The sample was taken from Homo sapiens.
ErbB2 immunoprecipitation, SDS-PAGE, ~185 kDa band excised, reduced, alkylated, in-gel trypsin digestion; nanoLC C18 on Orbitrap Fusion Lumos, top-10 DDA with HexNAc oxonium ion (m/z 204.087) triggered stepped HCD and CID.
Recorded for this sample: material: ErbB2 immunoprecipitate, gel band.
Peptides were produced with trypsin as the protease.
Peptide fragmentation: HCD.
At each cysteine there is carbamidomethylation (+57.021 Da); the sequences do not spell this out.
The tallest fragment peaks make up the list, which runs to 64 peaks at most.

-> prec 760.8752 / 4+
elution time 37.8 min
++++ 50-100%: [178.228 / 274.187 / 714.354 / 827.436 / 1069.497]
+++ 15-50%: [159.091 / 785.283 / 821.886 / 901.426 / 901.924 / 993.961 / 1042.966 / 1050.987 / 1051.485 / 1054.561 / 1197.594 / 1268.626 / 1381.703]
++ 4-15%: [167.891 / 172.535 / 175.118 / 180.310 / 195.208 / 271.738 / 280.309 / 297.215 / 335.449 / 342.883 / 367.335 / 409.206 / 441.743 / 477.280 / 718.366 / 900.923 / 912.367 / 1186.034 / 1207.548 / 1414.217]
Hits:
* GRLGSQDLLNWCMQIAKGMSYLEDVR (90%)
Modifications: only the fixed ones | Intensity explained: 63% | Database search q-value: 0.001
Peaks accounted for:
* 714.354 = b7
* 274.187 = y2
* 1069.497 = y9
* 827.436 = b8
* 1051.485 = y9-H2O
* 993.961 = y16++
* 901.924 = y15++ M+2
* 1050.987 = y17++
* 1268.626 = y11
* 1381.703 = y12
* 1197.594 = y10
* 1054.561 = b10
* 159.091 = imm(W)
* 901.426 = y15++ M+1
* 900.923 = y15++
* 175.118 = y1